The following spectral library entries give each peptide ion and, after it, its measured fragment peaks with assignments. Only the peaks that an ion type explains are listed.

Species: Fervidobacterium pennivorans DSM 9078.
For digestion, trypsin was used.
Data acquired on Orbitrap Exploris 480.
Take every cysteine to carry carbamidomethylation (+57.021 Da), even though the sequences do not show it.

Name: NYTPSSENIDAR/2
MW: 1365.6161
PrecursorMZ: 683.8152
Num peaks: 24
136.076 14 imm(Y)
175.119 9 y1
185.091 3 int PS
200.139 7 int NI-CO
228.133 2 int NI
246.156 36 y2
250.118 33 a2
261.087 17 b2-NH3
265.120 3 int YT
278.113 34 b2
362.135 5 b3-NH3
379.161 13 b3
474.266 2 y4
494.738 14 y9²⁺
536.260 4 y10-H2O²⁺
545.263 2 y10²⁺
545.765 3 y10²⁺ isotope
588.308 7 y5
717.352 4 y6
804.382 10 y7
891.414 16 y8
970.466 4 y9-H2O
988.467 100 y9
1089.512 17 y10
Est. probability: 99%

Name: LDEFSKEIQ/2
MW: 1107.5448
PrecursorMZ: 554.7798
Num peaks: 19
120.081 100 imm(F)
130.050 48 y1-NH3
147.076 73 y1
201.123 63 a2
229.118 74 b2
260.160 11 y2
345.176 9 int SKE
358.161 17 b3
458.259 14 int SKEI
492.244 16 int EFSK
517.299 14 y4
604.333 33 y5
734.374 13 y6-NH3
751.400 23 y6
831.386 12 b7-H2O
849.398 32 b7
862.431 9 y7-H2O
880.439 19 y7
995.466 22 y8
Est. probability: 99%

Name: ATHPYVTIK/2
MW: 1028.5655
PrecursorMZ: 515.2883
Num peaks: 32
129.102 77 y1-H2O
130.086 36 y1-NH3
136.075 21 imm(Y)
145.096 10 a2
147.112 57 y1
173.091 6 b2
201.123 5 int VT
215.138 10 int TI
233.127 8 int PY-CO
235.118 9 int HP
239.113 10 int TH
260.196 10 y2
261.122 18 int PY
292.139 23 b3-H2O
310.150 34 b3
360.190 16 int PYV
360.717 6 y6²⁺
361.244 18 y3
420.241 9 y7-H2O²⁺
429.250 23 y7²⁺
460.311 9 y4
461.238 20 int PYVT
570.262 5 b5
574.325 6 int PYVTI
623.375 9 y5
669.332 10 b6
702.417 5 y6-H2O
720.426 100 y6
752.368 16 b7-H2O
770.379 9 b7
839.468 6 y7-H2O
857.483 6 y7
Est. probability: 99%